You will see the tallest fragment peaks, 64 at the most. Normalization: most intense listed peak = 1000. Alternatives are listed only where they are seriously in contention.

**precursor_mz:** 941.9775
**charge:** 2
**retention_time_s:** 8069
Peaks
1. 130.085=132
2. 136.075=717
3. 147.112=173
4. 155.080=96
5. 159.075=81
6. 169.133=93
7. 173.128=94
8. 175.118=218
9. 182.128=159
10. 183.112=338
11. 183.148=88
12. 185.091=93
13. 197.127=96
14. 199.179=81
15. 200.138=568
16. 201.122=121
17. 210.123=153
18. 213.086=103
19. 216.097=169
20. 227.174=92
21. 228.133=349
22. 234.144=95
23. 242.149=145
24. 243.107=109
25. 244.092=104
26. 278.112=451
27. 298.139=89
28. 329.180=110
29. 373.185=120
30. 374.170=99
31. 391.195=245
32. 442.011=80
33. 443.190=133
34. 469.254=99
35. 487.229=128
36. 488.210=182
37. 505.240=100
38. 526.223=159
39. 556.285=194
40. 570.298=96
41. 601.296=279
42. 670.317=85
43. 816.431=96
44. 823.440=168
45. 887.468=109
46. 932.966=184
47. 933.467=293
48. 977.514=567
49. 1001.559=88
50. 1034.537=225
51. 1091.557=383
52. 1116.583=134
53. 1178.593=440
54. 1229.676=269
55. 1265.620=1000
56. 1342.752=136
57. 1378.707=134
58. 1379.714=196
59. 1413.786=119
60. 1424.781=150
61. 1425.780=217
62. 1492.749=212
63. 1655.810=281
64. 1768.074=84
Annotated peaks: 175.118 (y1) | 469.254 (y3) | 556.285 (y4) | 823.440 (y7) | 977.514 (y9) | 1034.537 (y10) | 1091.557 (y11) | 1178.593 (y12) | 1265.620 (y13) | 1378.707 (y14) | 1492.749 (y15) | 1655.810 (y16) | 228.133 (b2) | 391.195 (b3) | 505.240 (b4) | 210.123 (b2-H2O) | 373.185 (b3-H2O) | 374.170 (b3-NH3) | 487.229 (b4-H2O) | 488.210 (b4-NH3) | 601.296 (b5-NH3) | 200.138 (a2) | 932.966 (parent-H2O(2+)) | 155.080 (int. GP) | 173.128 (int. LS-CO) | 183.112 (int. LS-H2O) | 201.122 (int. LS) | 278.112 (int. YN) | 136.075 (imm Y) | 933.467 (parent-H2O(2+) iso1) | 1379.714 (y14 iso1)
Proposed peptide: QVYNLSSGGPGPGLSFFR - very high
Elemental formula: C86H127N23O25; Error: +1.6 ppm; Bonds covered: 12 of 17; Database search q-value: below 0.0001; From protein: Diacylglycerol kinase (DGKA, A0A671VI31)

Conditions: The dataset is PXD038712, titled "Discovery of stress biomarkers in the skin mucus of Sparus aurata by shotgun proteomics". Sample origin: Sparus aurata. Experimental condition: material: skin mucus; treatment: hypoxia. Protein cleavage by trypsin. Data were collected on Q Exactive.